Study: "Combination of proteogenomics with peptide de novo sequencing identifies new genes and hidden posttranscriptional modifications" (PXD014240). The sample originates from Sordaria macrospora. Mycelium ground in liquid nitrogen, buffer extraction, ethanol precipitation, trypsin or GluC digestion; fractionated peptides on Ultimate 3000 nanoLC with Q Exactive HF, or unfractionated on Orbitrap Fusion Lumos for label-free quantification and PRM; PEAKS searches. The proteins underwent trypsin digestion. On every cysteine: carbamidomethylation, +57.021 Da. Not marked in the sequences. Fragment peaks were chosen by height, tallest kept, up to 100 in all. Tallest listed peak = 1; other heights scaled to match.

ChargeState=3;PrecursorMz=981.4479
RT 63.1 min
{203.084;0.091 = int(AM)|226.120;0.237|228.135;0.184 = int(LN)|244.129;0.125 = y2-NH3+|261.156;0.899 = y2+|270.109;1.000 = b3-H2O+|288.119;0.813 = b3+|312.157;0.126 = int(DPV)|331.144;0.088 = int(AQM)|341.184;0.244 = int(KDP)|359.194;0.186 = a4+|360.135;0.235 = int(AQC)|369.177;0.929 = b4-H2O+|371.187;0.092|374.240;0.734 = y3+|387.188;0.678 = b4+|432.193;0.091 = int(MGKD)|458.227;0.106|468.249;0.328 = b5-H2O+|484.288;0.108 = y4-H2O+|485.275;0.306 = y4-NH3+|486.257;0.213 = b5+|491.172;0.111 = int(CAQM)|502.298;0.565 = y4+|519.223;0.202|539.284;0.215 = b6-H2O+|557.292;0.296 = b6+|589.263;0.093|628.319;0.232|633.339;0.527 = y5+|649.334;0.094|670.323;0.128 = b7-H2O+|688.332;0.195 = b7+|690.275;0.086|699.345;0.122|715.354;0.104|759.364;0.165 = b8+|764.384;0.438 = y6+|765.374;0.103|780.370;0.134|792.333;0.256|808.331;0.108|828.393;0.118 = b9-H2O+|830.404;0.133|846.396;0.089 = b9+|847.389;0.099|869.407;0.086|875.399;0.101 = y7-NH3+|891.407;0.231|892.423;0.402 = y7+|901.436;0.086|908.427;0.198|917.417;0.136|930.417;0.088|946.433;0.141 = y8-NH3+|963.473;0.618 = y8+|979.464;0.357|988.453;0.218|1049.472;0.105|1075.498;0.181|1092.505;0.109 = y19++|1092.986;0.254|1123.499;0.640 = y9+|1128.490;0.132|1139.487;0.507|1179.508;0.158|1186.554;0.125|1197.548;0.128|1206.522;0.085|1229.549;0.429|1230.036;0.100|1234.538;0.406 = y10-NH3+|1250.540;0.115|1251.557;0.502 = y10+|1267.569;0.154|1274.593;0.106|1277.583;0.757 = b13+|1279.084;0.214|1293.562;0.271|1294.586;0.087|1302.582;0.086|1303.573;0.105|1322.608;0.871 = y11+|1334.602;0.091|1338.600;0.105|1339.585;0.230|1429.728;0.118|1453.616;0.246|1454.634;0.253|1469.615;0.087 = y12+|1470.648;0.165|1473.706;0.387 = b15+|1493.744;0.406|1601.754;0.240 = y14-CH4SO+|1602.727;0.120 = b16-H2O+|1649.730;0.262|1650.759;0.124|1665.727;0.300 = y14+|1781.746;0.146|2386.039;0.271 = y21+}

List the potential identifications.
#1 GETVVAMASMGKDPVM[Oxidation]AQCAQMMQLNK: very likely, 90%
#2 GETVVAMASM[Oxidation]GKDPVMAQCAQMMQLNK: long shot, 5%
The site of the modification is ambiguous.

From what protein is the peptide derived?
Rieske domain-containing protein (SMACR_09295, A0A8S9A1D5), residues 552 to 578.

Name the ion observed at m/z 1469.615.
m/z 1469.615 is labelled y12+, which refers to the last 12 residues (MAQCAQMMQLNK), charge 1+.

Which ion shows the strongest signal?
The m/z 270.109 peak is b3-H2O+, meaning the first 3 residues (GET), charge 1+ after loss of water.

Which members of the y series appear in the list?
y2, y3, y4, y5, y6, y7, y8, y9, y10, y11, y12, y14, y19 and y21.